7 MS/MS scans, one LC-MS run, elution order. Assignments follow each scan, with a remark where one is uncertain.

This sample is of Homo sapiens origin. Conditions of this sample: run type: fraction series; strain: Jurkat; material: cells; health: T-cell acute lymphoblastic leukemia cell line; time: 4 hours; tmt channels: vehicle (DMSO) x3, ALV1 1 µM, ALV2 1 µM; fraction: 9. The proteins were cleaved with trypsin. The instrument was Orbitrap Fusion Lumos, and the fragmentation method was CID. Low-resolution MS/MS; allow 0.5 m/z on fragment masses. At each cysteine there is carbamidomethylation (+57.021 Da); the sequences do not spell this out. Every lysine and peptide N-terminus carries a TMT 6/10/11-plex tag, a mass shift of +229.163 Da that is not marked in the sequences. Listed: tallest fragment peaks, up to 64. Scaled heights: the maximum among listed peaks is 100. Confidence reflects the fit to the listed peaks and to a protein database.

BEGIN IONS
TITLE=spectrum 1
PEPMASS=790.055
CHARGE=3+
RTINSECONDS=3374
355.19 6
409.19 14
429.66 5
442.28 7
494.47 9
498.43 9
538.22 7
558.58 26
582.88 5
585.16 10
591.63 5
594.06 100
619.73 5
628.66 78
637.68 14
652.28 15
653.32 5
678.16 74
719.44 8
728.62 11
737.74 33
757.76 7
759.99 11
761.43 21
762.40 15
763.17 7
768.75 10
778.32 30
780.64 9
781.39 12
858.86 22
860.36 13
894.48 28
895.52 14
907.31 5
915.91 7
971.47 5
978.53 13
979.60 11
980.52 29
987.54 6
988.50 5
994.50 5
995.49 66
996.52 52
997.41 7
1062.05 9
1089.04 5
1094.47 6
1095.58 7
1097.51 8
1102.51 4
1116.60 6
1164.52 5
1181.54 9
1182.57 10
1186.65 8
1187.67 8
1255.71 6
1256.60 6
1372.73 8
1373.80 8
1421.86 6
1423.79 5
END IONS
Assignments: 409.19 -> y3 | 442.28 -> b2 | 494.47 -> b7++ | 498.43 -> y8++ | 538.22 -> y4 | 558.58 -> b8++ | 591.63 -> y10++ | 594.06 -> b9++ | 628.66 -> b10-H2O++ | 637.68 -> b10++ | 652.28 -> y5 | 653.32 -> y5 isotope | 678.16 -> b11-H2O++ | 728.62 -> b12-H2O++ | 737.74 -> b12++ | 761.43 -> b5 | 780.64 -> y6 | 858.86 -> b14++ | 894.48 -> y7 | 895.52 -> y7 isotope | 978.53 -> y8-NH3 | 987.54 -> b7 | 995.49 -> y8 | 996.52 -> y8 isotope | 1094.47 -> y9 | 1097.51 -> b8-H2O or b18++ | 1164.52 -> y10-NH3 | 1181.54 -> y10 | 1186.65 -> b9 | 1255.71 -> b10-H2O | 1256.60 -> b10-NH3 | 1372.73 -> b11 | 1373.80 -> b11 isotope
Peptide: LVGM(+15.99)DPEQASVTNQNEYAR isolated at M+1
How sure: 0.65
Next best: LVGM(+15.99)DPEQ(+0.98)ASVTNQNEYAR - 0.25; LVGM(+15.99)DPEQASVTN(+0.98)QNEYAR - 0.05
The extra dalton could be deamidation or an isotope peak.

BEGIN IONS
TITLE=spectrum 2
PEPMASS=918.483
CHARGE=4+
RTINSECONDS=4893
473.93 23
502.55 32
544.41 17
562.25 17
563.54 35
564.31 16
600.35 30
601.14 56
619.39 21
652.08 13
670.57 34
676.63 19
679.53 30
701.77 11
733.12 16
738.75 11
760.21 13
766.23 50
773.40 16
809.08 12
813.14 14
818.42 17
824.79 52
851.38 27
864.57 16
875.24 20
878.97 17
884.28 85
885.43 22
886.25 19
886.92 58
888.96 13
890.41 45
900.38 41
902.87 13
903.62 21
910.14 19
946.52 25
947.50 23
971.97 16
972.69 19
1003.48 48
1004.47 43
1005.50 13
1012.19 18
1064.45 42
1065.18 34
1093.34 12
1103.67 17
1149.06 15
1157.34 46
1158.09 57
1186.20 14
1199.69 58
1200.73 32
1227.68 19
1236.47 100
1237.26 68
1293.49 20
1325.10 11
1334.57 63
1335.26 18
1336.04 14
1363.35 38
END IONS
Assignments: 473.93 -> y7++ | 502.55 -> y8++ | 544.41 -> y3-H2O | 562.25 -> y3 | 563.54 -> b7++ | 600.35 -> y10++ | 619.39 -> y4 | 676.63 -> b9++ | 679.53 -> y12++ | 864.57 -> b13++ | 946.52 -> y7 | 971.97 -> y18++ or b15++ | 1003.48 -> y8 | 1064.45 -> b17++ | 1157.34 -> b19++ | 1199.69 -> y10 | 1200.73 -> y10 isotope | 1236.47 -> b21++ | 1334.57 -> b23++
Peptide: LSSPPGKPEDSSSVDGQSVGTPVGPETGGEK isolated at M+1
How sure: 0.60
Next best: LSSPPGKPEDSSSVDGQ(+0.98)SVGTPVGPETGGEK - 0.30
The extra dalton could be deamidation or an isotope peak.

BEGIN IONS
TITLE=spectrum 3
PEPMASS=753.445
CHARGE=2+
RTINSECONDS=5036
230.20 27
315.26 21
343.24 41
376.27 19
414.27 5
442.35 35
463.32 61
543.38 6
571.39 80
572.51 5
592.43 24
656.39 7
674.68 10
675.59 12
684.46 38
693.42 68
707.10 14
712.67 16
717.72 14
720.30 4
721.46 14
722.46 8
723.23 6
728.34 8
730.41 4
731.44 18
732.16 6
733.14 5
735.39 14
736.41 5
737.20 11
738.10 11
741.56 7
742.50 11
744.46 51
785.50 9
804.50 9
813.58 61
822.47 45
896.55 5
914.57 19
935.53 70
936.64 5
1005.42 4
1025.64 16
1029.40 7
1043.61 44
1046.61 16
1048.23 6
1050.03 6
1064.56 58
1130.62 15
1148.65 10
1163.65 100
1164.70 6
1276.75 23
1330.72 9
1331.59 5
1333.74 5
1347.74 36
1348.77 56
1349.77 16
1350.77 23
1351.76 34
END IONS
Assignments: 315.26 -> a1 | 343.24 -> b1 | 376.27 -> y1 | 414.27 -> a2 | 442.35 -> b2 | 463.32 -> y2 | 543.38 -> a3 | 571.39 -> b3 | 572.51 -> b3 isotope | 592.43 -> y3 | 656.39 -> a4 | 684.46 -> b4 | 693.42 -> y4 | 744.46 -> prec-H2O++ | 785.50 -> a5 | 804.50 -> y5-H2O | 813.58 -> b5 | 822.47 -> y5 | 896.55 -> b6-H2O | 914.57 -> b6 | 935.53 -> y6 | 936.64 -> y6 isotope | 1025.64 -> b7-H2O | 1043.61 -> b7 | 1046.61 -> y7-H2O | 1064.56 -> y7 | 1130.62 -> b8 | 1163.65 -> y8 | 1164.70 -> y8 isotope
Peptide: IVQ(+0.98)LETESK
How sure: 0.99
Molecular formula: C61[13C]8H118N12[15N]2O22 | Share of listed intensity explained: 67% | Cleavages seen: 8 of 8 | Residues whose order the peaks leave open: none

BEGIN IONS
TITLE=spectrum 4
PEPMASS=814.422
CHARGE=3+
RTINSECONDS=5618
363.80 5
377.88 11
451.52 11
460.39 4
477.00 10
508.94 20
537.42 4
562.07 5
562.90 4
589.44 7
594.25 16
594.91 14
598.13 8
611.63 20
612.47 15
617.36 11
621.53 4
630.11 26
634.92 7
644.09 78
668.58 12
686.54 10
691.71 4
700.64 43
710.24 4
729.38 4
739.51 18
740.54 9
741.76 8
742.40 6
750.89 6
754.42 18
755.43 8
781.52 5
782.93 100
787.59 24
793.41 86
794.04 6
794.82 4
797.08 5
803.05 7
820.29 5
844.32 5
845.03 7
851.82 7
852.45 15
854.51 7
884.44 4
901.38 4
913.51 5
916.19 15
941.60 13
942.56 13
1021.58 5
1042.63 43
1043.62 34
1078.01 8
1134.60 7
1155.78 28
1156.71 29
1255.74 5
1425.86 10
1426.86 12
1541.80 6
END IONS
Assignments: 377.88 -> b4++ | 451.52 -> b5++ | 508.94 -> b6++ | 537.42 -> b7++ | 589.44 -> a3 | 594.25 -> b8++ | 611.63 -> y5 | 617.36 -> b3 | 634.92 -> b9-H2O++ | 644.09 -> b9++ | 700.64 -> b10++ | 739.51 -> y6 | 740.54 -> y6 isotope | 750.89 -> b11++ | 754.42 -> b4 | 755.43 -> b4 isotope | 854.51 -> y7 | 884.44 -> b5-NH3 | 901.38 -> b5 | 916.19 -> b14++ | 941.60 -> y8 | 1042.63 -> y9 | 1043.62 -> y9 isotope | 1155.78 -> y10 | 1425.86 -> y13
Peptide: CNLHM(+15.99)N(+0.98)GNVITSDQPILLR
How sure: 0.95
Molecular formula: C100[13C]4H174N29[15N]O33S2 | Share of listed intensity explained: 47% | Cleavages seen: 12 of 18 | Residues whose order the peaks leave open: C1-L3, P15-R19

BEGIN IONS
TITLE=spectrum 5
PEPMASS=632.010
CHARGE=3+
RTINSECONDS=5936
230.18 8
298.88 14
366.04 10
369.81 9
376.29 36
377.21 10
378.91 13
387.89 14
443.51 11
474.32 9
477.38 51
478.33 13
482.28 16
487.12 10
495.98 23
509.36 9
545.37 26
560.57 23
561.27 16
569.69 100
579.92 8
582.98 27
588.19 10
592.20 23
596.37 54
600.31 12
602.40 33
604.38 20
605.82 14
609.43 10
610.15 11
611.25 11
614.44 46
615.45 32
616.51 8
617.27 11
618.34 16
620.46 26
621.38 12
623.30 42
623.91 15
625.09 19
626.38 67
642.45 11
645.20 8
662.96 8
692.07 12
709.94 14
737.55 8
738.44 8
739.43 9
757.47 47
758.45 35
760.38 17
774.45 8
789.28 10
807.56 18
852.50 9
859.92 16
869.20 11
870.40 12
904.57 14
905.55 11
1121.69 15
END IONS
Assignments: 376.29 -> y1 | 377.21 -> y1 isotope | 387.89 -> y4++ | 477.38 -> y2 | 478.33 -> y2 isotope | 495.98 -> y6++ | 569.69 -> y7++ | 614.44 -> y3 | 626.38 -> prec-H2O+++ | 642.45 -> b4 | 739.43 -> b5-H2O | 757.47 -> b5 | 760.38 -> b11++ | 774.45 -> y4 | 904.57 -> b6
Peptide: VLSLN(+0.98)FSECHTK
How sure: 0.95
Molecular formula: C78[13C]8H138N18[15N]2O25S | Share of listed intensity explained: 37% | Cleavages seen: 7 of 11 | Residues whose order the peaks leave open: V1-L4, S7-E8

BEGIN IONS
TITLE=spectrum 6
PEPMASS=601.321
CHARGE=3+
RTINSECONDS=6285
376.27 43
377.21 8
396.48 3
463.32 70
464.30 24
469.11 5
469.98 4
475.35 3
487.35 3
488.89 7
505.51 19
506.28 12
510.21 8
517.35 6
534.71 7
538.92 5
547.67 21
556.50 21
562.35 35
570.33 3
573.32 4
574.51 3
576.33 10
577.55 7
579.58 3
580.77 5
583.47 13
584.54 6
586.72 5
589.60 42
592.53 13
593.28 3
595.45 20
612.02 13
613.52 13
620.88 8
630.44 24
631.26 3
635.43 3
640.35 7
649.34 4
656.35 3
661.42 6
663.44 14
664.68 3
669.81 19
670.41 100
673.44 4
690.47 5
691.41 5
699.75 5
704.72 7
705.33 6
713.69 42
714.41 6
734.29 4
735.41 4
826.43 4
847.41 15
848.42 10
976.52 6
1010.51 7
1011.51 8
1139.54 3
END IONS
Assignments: 376.27 -> y1 | 377.21 -> y1 isotope | 396.48 -> y5++ | 463.32 -> y2 | 464.30 -> y2 isotope | 556.50 -> b7++ | 576.33 -> y3 | 613.52 -> b8++ | 656.35 -> y9++ | 669.81 -> b9++ | 673.44 -> y4-NH3 | 690.47 -> y4 | 713.69 -> b10++ | 734.29 -> b4 | 847.41 -> b5 | 848.42 -> b5 isotope | 1010.51 -> b6
Peptide: MEEDIYTNLSK isolated at M+1
How sure: 0.99
Molecular formula: C73[13C]8H131N15[15N]2O26S | Share of listed intensity explained: 38% | Cleavages seen: 8 of 10 | Residues whose order the peaks leave open: M1-E2, E3-D4

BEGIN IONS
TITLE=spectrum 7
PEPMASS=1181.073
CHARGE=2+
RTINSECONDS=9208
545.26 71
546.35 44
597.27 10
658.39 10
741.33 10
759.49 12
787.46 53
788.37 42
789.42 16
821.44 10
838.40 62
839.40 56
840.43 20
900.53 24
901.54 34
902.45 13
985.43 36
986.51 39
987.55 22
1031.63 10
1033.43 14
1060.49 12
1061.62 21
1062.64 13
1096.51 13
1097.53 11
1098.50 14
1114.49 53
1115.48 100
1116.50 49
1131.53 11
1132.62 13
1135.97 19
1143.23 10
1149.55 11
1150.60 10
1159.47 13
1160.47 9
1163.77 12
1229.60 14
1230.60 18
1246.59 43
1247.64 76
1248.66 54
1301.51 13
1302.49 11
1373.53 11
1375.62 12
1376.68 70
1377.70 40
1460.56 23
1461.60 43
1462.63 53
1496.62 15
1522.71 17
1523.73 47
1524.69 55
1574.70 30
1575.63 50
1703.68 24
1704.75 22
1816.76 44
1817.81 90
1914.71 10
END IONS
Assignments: 545.26 -> b3 | 597.27 -> y5 | 658.39 -> b4 | 741.33 -> y7 | 759.49 -> a5 | 787.46 -> b5 | 821.44 -> y8-NH3 | 838.40 -> y8 | 900.53 -> b6 | 985.43 -> y9 | 1060.49 -> b7 | 1096.51 -> y10-H2O | 1097.53 -> y10-H2O isotope | 1114.49 -> y10 | 1131.53 -> b8 | 1229.60 -> y11 | 1246.59 -> b9 | 1375.62 -> b10 | 1460.56 -> y13 | 1522.71 -> b11
Peptide: ISDLEICADEFPGSSATYR isolated at M+1
How sure: 0.99
Molecular formula: C99[13C]4H159N24[15N]O36S | Share of listed intensity explained: 27% | Cleavages seen: 11 of 18 | Residues whose order the peaks leave open: I1-D3, G13-S14, S15-R19